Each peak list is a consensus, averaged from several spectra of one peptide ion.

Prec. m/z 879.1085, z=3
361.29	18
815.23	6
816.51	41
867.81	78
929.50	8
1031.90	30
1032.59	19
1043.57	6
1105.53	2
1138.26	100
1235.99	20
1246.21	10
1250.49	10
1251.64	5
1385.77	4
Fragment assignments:
ion	m/z
y3 +TLK	361.29
y7	816.51
y8 +I	929.50
y9 +N	1043.57
y12 +NNN	1385.77
b11	1250.49
b20(2+)	1138.26
y14-NH3(2+)	815.23
b22-H2O(2+)	1235.99
y18(2+) or b18(2+)	1031.90
b11+i	1251.64
Likeliest peptide: SPQFISDTNLFNNNNIQNNVTLK
Chance of being right: 90%
Share of listed intensity explained: 69%

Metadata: Origin (species): Plasmodium falciparum. Dissociation method: CID. MS2 resolution: low (0.5 m/z tolerance).